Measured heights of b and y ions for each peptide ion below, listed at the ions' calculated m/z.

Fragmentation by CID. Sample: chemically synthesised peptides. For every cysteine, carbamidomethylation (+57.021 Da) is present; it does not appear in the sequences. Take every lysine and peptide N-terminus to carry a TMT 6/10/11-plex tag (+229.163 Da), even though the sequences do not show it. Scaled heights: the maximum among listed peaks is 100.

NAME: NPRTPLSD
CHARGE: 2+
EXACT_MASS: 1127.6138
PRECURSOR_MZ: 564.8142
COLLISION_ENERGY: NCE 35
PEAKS
221.077 : 13 [y2+]; 334.161 : 2 [y3+]; 344.213 : 67 [b1+]; 349.711 : 21 [b4++];
398.237 : 4 [b5++]; 431.214 : 25 [y4+]; 441.266 : 60 [b2+]; 454.779 : 33 [b6++];
498.295 : 100 [b7++]; 532.261 : 19 [y5+]; 597.367 : 15 [b3+]; 688.362 : 2 [y6+];
698.415 : 9 [b4+]; 785.415 : 82 [y7+]; 795.467 : 1 [b5+]; 908.552 : 7 [b6+]
//

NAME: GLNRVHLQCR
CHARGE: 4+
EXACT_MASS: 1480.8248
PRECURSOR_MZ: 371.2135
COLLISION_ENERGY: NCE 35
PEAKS
175.119 : 4 [y1+]; 271.478 : 3 [y6+++]; 287.192 : 3 [b1+]; 288.650 : 28 [y4++];
302.854 : 13 [b6+++]; 335.150 : 34 [y2+]; 335.714 : 9 [b4++]; 340.549 : 5 [b7+++];
357.179 : 8 [y5++]; 361.526 : 4 [y8+++]; 383.235 : 10 [b8+++]; 385.248 : 12 [b5++];
399.221 : 1 [y9+++]; 400.276 : 3 [b2+]; 406.713 : 4 [y6++]; 436.578 : 2 [b9+++];
453.777 : 100 [b6++]; 463.208 : 31 [y3+]; 510.319 : 12 [b7++]; 514.319 : 1 [b3+];
541.785 : 1 [y8++]; 574.349 : 3 [b8++]; 576.292 : 9 [y4+]
//

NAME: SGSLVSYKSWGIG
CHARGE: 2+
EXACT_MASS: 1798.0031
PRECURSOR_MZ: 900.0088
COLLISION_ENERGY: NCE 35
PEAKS
317.202 : 3 [b1+]; 374.224 : 3 [b2+]; 461.256 : 11 [b3+]; 574.340 : 20 [b4+];
640.884 : 37 [b8++]; 669.885 : 1 [y10++]; 673.408 : 23 [b5+]; 684.400 : 34 [b9++];
741.911 : 4 [y12++]; 760.440 : 11 [b6+]; 777.440 : 38 [b10++]; 805.951 : 100 [b11++];
862.493 : 76 [b12++]; 876.514 : 15 [y6+]; 923.504 : 3 [b7+]; 1039.577 : 9 [y7+];
1126.609 : 30 [y8+]; 1225.678 : 10 [y9+]; 1280.761 : 3 [b8+]; 1338.762 : 3 [y10+];
1367.793 : 1 [b9+]; 1425.794 : 2 [y11+]; 1482.815 : 4 [y12+]
//